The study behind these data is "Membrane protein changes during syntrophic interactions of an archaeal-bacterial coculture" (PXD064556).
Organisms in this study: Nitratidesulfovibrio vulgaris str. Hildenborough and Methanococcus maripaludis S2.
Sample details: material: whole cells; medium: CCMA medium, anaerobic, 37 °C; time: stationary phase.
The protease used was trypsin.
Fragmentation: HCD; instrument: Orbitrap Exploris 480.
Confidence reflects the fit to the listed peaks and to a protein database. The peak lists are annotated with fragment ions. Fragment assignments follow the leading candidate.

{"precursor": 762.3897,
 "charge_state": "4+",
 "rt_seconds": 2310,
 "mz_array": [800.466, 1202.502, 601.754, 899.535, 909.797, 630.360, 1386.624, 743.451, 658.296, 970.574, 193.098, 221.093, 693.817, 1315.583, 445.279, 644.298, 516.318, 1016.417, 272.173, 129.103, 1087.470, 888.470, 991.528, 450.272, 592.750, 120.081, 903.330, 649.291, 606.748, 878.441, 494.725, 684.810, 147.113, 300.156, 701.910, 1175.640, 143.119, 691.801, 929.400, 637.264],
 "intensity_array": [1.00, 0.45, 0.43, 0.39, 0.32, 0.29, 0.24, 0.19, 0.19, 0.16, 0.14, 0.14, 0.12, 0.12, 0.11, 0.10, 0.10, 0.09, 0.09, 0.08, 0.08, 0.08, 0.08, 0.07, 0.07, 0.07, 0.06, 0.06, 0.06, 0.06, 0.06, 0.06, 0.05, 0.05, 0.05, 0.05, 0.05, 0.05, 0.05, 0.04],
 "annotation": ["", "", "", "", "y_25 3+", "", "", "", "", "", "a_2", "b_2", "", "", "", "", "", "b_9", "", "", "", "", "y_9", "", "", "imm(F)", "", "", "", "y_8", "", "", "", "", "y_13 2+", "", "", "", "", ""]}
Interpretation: GYVPADM[+15.9949]HEGLSEEIGLIKLDASFSPVR
ID confidence: 60%
Measured neutral mass: 3045.530 Da
Likely co-fragmented peptide: SGETEDHFIADLAVGLNAGQIK/3 at m/z 762.39, with 147.113 -> y_1, 445.279 -> y_4, 516.318 -> y_5, 630.360 -> y_6, 800.466 -> y_8, 899.535 -> y_9, 970.574 -> y_10, 1087.470 -> b_10, 1202.502 -> b_11, 1315.583 -> b_12, 1386.624 -> b_13